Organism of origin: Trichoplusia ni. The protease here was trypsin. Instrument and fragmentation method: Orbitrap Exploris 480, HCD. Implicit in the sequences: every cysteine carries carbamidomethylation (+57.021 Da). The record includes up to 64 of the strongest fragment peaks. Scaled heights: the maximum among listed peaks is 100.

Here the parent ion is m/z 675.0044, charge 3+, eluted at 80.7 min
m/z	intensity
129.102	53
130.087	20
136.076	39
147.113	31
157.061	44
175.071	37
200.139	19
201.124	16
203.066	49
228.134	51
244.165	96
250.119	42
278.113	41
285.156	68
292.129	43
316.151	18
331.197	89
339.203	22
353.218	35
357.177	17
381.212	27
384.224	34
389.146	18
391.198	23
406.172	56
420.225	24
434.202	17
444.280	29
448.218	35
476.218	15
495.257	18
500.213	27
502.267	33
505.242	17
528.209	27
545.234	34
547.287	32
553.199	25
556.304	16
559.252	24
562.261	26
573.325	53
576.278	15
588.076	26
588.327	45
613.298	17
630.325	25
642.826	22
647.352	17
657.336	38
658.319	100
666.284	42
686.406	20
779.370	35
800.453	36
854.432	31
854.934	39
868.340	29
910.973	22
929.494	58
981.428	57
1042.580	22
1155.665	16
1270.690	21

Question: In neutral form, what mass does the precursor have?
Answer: 2021.991 Da = 3 × (m/z − 1.00728).

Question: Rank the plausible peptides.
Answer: SDIADNHDLIENIEISPK (confidence 0.99)

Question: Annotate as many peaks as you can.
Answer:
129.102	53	y1-H2O+
130.087	20	y1-NH3+
136.076	39	?
147.113	31	y1+
157.061	44	?
175.071	37	a2+
200.139	19	?
201.124	16	?
203.066	49	b2+
228.134	51	?
244.165	96	y2+
250.119	42	?
278.113	41	?
285.156	68	?
292.129	43	?
316.151	18	b3+
331.197	89	y3+
339.203	22	?
353.218	35	?
357.177	17	internal-IEN
381.212	27	?
384.224	34	?
389.146	18	?
391.198	23	?
406.172	56	?
420.225	24	?
434.202	17	?
444.280	29	y4+
448.218	35	?
476.218	15	?
495.257	18	?
500.213	27	?
502.267	33	?
505.242	17	?
528.209	27	?
545.234	34	?
547.287	32	?
553.199	25	?
556.304	16	y5-NH3+
559.252	24	?
562.261	26	?
573.325	53	y5+
576.278	15	?
588.076	26	?
588.327	45	?
613.298	17	?
630.325	25	?
642.826	22	?
647.352	17	?
657.336	38	?
658.319	100	?
666.284	42	?
686.406	20	y6+
779.370	35	?
800.453	36	y7+
854.432	31	y15++
854.934	39	y15++ M+1
868.340	29	b8+
910.973	22	y16++
929.494	58	y8+
981.428	57	b9+
1042.580	22	y9+
1155.665	16	y10+
1270.690	21	y11+